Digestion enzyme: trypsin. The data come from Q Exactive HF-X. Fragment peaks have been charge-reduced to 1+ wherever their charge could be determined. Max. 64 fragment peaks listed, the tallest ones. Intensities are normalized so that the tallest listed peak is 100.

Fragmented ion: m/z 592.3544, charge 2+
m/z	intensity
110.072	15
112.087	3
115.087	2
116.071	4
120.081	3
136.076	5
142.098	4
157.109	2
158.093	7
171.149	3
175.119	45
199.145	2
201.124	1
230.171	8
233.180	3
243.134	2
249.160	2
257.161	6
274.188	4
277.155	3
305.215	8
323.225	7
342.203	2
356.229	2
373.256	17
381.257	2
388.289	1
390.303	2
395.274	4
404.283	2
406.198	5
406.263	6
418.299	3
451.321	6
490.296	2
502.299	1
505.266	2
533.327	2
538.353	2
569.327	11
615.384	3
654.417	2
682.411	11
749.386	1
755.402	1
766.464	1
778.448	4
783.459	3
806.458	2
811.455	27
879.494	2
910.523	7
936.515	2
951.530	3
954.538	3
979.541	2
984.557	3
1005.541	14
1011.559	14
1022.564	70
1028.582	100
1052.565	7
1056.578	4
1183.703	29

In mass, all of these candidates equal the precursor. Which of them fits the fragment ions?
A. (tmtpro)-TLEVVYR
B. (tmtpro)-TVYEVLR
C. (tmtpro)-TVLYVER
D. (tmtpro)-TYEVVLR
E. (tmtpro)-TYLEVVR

Final answer: E, (tmtpro)-TYLEVVR. Matched b and y ions: 3 for A, 3 for B, 3 for C, 5 for D and 11 for E.

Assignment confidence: 99%
Peak assignments: 175.119 is y1 | 274.188 is y2 | 373.256 is y3 | 502.299 is y4 | 615.384 is y5 | 778.448 is y6 | 406.263 is b1 | 569.327 is b2 | 682.411 is b3 | 811.455 is b4 | 910.523 is b5 | 157.109 is y1-18 | 158.093 is y1-17 | 257.161 is y2-17 | 356.229 is y3-17 | 654.417 is a3 | 783.459 is a4 | 1183.703 is precursor | 342.203 is int LEV | 406.198 is int YLE | 505.266 is int YLEV | 112.087 is imm(R-17) | 136.076 is imm(Y) | 305.215 is intact tag